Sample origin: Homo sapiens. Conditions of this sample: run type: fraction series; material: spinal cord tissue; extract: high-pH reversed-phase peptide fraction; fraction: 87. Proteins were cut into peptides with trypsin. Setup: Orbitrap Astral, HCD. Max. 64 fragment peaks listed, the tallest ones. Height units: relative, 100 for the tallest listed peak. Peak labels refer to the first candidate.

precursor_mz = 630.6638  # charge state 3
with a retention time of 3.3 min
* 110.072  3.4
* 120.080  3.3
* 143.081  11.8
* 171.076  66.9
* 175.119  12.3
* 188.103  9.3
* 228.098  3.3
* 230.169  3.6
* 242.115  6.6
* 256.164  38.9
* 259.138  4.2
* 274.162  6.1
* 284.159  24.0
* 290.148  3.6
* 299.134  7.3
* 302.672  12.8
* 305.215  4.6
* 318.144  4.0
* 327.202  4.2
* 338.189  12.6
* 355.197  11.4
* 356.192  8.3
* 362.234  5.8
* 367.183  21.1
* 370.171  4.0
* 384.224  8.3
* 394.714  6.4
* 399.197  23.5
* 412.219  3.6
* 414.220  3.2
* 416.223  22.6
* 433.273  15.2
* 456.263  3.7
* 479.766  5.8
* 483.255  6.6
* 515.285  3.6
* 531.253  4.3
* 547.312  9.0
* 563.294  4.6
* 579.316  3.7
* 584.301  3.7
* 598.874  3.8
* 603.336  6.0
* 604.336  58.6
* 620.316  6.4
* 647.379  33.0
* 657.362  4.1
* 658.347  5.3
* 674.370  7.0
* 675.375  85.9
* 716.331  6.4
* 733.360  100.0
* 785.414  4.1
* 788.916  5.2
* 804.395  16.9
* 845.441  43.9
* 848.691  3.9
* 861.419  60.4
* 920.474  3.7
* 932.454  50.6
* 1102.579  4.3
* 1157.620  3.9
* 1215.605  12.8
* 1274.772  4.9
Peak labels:
- 175.119: y1
- 416.223: y4
- 563.294: y5
- 620.316: y6
- 733.360: y7
- 367.183: y7^2+
- 804.395: y8
- 861.419: y9
- 932.454: y10
- 1215.605: y13
- 362.234: b1
- 433.273: b2
- 547.312: b3
- 604.336: b4
- 675.375: b5
- 845.441: b7
- 1157.620: b11
- 399.197: y4-NH3
- 716.331: y7-NH3
- 657.362: b5-H2O
- 658.347: b5-NH3
- 647.379: a5
- 143.081: internal-P(ox)G-CO
- 171.076: internal-P(ox)G
- 242.115: internal-GAP(ox)
- 284.159: internal-P(ox)GI
- 299.134: internal-GAP(ox)G
- 318.144: internal-P(ox)GF
- 355.197: internal-AP(ox)GI
- 412.219: internal-P(ox)GIAG
- 483.255: internal-P(ox)GIAGA
- 120.080: imm(F)
- 305.215: intact tag
Likeliest peptide: (tmtpro)-GANGAP(ox)GIAGAP(ox)GFP(ox)GAR
How sure: medium, 75%
Measured neutral mass: 1888.970 Da